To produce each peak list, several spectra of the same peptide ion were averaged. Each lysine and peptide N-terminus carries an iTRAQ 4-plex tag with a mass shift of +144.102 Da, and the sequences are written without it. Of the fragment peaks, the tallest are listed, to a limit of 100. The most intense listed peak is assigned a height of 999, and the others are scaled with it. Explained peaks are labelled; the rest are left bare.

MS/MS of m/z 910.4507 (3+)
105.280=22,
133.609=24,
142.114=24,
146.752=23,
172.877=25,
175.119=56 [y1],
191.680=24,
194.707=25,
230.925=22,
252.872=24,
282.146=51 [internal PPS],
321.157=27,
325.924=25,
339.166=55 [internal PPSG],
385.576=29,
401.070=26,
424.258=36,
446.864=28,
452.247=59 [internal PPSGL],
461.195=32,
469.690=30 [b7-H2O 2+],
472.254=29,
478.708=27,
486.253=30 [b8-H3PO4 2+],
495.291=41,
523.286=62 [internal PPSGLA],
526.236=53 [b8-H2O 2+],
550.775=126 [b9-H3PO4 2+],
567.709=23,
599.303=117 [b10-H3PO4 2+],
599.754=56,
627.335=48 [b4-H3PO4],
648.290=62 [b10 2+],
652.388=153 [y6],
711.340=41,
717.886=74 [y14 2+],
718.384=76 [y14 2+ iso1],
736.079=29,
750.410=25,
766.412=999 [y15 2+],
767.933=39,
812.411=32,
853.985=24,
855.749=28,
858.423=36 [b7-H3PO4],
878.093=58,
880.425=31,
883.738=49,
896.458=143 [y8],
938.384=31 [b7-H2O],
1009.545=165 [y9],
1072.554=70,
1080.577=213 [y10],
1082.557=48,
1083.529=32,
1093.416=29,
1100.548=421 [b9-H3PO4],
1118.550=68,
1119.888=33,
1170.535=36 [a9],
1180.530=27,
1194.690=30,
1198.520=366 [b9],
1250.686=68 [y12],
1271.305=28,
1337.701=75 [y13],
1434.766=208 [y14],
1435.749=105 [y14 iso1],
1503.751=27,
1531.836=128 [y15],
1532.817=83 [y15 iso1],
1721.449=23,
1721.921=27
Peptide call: RQES(ph)GSSLEPPSGLALEDGAHVLR [55%]; RQESGSS(ph)LEPPSGLALEDGAHVLR [25%]; RQESGS(ph)SLEPPSGLALEDGAHVLR [15%]
The site of the modification is ambiguous.
Species: Mus musculus

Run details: Material from Mus musculus was analysed. Fragmentation was carried out by HCD.